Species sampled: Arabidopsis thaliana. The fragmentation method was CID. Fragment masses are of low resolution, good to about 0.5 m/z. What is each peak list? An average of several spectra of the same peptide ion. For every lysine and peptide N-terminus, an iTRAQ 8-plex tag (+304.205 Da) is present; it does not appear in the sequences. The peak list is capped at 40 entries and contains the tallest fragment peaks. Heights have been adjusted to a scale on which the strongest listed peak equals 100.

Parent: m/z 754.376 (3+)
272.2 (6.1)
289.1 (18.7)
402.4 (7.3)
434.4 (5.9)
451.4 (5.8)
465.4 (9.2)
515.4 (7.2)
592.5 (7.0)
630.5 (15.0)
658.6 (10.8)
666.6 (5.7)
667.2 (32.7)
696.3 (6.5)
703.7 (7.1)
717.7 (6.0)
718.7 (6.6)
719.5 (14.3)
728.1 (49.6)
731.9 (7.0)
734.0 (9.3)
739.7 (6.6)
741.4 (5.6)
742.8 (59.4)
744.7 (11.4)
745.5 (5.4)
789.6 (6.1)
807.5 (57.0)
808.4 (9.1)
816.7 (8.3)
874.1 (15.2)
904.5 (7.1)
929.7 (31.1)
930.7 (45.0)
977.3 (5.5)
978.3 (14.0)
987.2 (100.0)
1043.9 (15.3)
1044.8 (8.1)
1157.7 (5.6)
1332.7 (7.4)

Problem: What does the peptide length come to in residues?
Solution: Length: 18 residues.

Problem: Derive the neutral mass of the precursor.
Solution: 2260.106 Da, from (m/z − 1.00728) × 3.

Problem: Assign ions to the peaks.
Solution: 289.1 = y2 +NR, 402.4 = y3 +I, 515.4 = y4 +L, 630.5 = y5 +D, 929.7 = y8 +PAM, 465.4 = y8²⁺, 1157.7 = y10 +NN, 728.1 = y13²⁺ +PAE, 434.4 = b1 +E, 592.5 = b3 +SA, 807.5 = b5 +SQ, 904.5 = b6 +P, 1332.7 = b10, 667.2 = b10²⁺, 816.7 = b13²⁺ +PAM, 874.1 = b14²⁺ +D, 930.7 = b15²⁺ +L, 987.2 = b16²⁺ +I, 1043.9 = b17²⁺ +N, 272.2 = y2-NH3, 789.6 = b5-H2O, 978.3 = b16-H2O²⁺, 808.4 = b5+i

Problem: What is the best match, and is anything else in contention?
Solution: ESASQPAENNPAMDLINR
Probability: 0.99
Also possible: none

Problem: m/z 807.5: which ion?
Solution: The ion at m/z 807.5 is b5, corresponding to the first 5 residues (ESASQ), charge 1+.

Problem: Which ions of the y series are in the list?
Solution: y2, y3, y4, y5, y8, y10 and y13.

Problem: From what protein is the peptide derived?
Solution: Protein HLB1 (HLB1, Q9FHY8), residues 173 to 190.